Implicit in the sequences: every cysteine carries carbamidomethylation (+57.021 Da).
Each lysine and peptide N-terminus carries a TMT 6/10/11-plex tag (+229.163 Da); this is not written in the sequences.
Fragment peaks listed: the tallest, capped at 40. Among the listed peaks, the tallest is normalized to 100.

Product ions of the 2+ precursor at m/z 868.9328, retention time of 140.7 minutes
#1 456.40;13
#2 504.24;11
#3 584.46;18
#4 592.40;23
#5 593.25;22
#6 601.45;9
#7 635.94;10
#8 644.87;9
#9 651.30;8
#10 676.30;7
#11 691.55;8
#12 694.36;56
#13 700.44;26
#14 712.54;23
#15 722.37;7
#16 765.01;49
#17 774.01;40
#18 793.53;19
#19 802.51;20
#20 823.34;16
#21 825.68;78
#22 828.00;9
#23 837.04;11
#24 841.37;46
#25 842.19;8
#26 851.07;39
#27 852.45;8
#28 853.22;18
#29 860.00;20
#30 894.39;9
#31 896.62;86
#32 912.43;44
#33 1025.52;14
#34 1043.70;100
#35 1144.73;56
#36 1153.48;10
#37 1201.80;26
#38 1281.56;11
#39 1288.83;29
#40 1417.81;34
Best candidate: LLQQLAM[+15.9949]TGSEEGD
ID confidence: high
Modifications: oxidation on M7; Molecular formula: C69[13C]4H122N17[15N]O28S; Theoretical neutral mass: 1735.8501 Da; Error: +0.5 ppm; Share of listed intensity explained: 69%; Protein match: GTPase-activating protein and VPS9 domain-containing protein 1 (GAPVD1, Q14C86); Organism: Homo sapiens; Precursor neutral mass: 1735.851 Da; Order taken from the database: L1-L2, E12-D14
Fragment ions:
ion	m/z
y_6	593.25
y_7	694.36
y_8	841.37
y_9	912.43
y_10	1025.52
y_11	1153.48
y_12	1281.56
b_2	456.40
b_3	584.46
b_4	712.54
b_5	825.68
b_6	896.62
b_7	1043.70
b_8	1144.73
b_9	1201.80
b_10	1288.83
b_11	1417.81
y_7-H2O	676.30
y_8-H2O	823.34
y_9-H2O	894.39
precursor-H2O^2	860.00
y_8 iso1	842.19

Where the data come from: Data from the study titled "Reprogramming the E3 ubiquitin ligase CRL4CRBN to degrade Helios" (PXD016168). Organism: Homo sapiens. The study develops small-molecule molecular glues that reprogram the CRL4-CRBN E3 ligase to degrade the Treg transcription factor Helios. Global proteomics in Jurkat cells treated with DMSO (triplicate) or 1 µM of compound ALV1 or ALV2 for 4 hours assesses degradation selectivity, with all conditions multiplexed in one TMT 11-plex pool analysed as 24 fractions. Sample details: run type: fraction series; strain: Jurkat; material: cells; health: T-cell acute lymphoblastic leukemia cell line; time: 4 hours; tmt channels: vehicle (DMSO) x3, ALV1 1 µM, ALV2 1 µM; fraction: 15. Protease used: trypsin. Acquisition: CID on Orbitrap Fusion Lumos. Fragment m/z values are accurate only to about 0.5.